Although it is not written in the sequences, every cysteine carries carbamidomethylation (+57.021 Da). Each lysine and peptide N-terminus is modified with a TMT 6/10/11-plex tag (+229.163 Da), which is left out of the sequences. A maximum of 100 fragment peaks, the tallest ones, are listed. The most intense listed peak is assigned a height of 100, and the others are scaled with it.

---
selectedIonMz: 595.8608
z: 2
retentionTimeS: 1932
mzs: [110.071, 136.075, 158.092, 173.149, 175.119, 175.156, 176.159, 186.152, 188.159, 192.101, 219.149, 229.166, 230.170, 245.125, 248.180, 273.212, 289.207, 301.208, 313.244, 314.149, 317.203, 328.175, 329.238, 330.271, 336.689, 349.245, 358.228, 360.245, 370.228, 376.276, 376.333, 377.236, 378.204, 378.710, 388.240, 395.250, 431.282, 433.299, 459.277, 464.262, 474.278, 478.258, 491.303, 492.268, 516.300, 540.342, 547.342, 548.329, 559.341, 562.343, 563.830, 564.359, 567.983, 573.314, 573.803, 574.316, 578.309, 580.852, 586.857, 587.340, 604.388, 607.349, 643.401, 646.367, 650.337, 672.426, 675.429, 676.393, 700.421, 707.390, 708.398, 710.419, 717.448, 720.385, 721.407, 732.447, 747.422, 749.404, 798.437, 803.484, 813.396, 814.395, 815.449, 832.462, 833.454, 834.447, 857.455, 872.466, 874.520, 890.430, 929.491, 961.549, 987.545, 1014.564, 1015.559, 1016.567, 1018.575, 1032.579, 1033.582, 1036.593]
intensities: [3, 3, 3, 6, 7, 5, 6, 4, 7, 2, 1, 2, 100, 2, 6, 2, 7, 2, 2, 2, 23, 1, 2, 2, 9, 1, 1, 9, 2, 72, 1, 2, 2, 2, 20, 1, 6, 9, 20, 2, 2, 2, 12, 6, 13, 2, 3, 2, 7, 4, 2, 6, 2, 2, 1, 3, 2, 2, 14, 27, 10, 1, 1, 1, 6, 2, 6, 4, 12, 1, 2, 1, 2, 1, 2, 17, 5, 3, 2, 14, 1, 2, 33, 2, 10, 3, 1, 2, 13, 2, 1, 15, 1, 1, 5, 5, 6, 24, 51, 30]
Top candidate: SAAGALDK
Confidence in the match: very strong
Lower-ranked matches: none found
Chemical formula: C46[13C]8H93N11[15N]2O16
Error: -0.2 ppm
Matched intensity: 57%
Cleavages seen: 7 of 7
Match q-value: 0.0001
Source protein: Volume-regulated anion channel subunit LRRC8C (Lrrc8c, Q8R502)
Protein positions: 225-232
Organism: Mus musculus
Order not shown by the fragments: none
Fragment assignments:
intact tag 230.170
a1 289.207
b1 317.203
a2 360.245
b2-H2O 370.228
y1 376.276
b2 388.240
a3 431.282
b3 459.277
y2-NH3 474.278
y2 491.303
b4 516.300
a5 559.341
p-H2O^2+ 586.857
b5 587.340
y3 604.388
a6 672.426
y4 675.429
b6 700.421
y5 732.447
y6 803.484
b7 815.449
y7 874.520

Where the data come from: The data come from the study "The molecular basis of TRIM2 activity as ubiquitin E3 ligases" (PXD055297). Organisms in this study: Homo sapiens and Mus musculus. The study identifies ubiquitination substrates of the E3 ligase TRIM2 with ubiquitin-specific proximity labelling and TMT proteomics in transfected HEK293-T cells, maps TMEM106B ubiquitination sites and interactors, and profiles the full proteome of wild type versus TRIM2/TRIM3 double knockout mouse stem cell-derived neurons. Digested with trypsin. How were the ions fragmented? By HCD.